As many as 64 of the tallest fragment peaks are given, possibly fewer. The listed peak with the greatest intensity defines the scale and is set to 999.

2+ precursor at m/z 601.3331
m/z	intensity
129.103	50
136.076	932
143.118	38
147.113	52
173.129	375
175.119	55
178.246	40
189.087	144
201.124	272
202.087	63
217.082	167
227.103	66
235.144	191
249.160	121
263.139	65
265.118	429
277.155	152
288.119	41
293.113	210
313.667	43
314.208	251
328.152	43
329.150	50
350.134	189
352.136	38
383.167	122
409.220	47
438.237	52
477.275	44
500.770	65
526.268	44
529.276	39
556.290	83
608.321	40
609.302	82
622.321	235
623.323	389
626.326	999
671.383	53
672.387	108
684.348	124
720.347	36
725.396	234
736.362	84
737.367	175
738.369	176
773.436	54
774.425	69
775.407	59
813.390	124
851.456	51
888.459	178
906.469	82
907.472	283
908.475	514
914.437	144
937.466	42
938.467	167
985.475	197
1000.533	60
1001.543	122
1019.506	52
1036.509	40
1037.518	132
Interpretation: SILYVPGNNPK, probability 0.99
Modifications: none; Monoisotopic mass: 1200.6503 Da; Mass error: +1.1 ppm; Matched intensity: 39%; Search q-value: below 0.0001; Protein match: Citrate lyase (Moth_0400, Q2RLF5); Protein positions: 6-16; Neutral mass: 1200.652 Da; Stretches of unproven order: S1-I2, G7-P10
Fragment ions: y6 = 626.326; imm. Y = 136.076; a2 = 173.129; b2 = 201.124; b3 = 314.208; y7 = 725.396; y8 = 888.459; y9 = 1001.543; int PGNN = 383.167; y6-NH3 = 609.302; y1 = 147.113; y1-H2O = 129.103; b4 = 477.275; y6++ = 313.667; y5 = 529.276
Apparently also in the isolation window: YEGLNPSGSFK/2 at m/z 599.79, with b2 = 293.113; b3 = 350.134; y4 = 438.237; y6 = 622.321; y7 = 736.362; y9 = 906.469

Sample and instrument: The sample analysed here came from Moorella thermoacetica ATCC 39073. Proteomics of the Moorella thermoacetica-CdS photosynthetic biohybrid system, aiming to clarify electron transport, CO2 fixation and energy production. Sample details: strain: ATCC 39073. Cleaved with trypsin. MS/MS on Orbitrap Fusion Lumos, fragmentation by HCD.